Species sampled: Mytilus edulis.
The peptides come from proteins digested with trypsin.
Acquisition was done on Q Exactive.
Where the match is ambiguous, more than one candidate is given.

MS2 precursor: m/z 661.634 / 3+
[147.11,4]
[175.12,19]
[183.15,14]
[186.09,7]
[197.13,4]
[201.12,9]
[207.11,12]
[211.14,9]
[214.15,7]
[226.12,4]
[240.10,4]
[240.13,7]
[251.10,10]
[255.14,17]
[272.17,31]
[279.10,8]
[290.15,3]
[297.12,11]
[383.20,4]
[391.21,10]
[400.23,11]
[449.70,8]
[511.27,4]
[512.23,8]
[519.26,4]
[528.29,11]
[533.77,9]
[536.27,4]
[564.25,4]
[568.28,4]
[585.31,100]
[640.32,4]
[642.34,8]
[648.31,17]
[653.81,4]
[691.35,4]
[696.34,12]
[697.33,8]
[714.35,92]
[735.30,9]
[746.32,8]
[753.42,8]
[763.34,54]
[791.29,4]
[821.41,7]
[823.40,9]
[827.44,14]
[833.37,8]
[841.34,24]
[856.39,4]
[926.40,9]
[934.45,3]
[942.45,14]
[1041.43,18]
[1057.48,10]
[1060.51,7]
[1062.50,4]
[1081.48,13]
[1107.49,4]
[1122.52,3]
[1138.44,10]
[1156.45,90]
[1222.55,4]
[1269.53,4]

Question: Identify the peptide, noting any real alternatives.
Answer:
#1 SFRQEDYDDLEGQQPR, probability 0.99

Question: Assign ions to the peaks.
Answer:
| m/z | ion |
|---|---|
| 175.12 | y1 |
| 272.17 | y2 |
| 400.23 | y3 |
| 528.29 | y4 |
| 585.31 | y5 |
| 714.35 | y6 |
| 827.44 | y7 |
| 942.45 | y8 |
| 1057.48 | y9 |
| 391.21 | b3 |
| 519.26 | b4 |
| 648.31 | b5 |
| 763.34 | b6 |
| 926.40 | b7 |
| 1041.43 | b8 |
| 1156.45 | b9 |
| 1269.53 | b10 |
| 255.14 | y2-17 |
| 383.20 | y3-17 |
| 511.27 | y4-17 |
| 568.28 | y5-17 |
| 696.34 | y6-18 |
| 697.33 | y6-17 |
| 746.32 | b6-17 |
| 1138.44 | b9-18 |
| 207.11 | a2 |
| 186.09 | internal GQ |
| 226.12 | internal QP |
| 251.10 | internal DY-28 |
| 279.10 | internal DY |

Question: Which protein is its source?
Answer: Presenilin (MEDL_37426, A0A8S3STJ9), residues 29 to 44.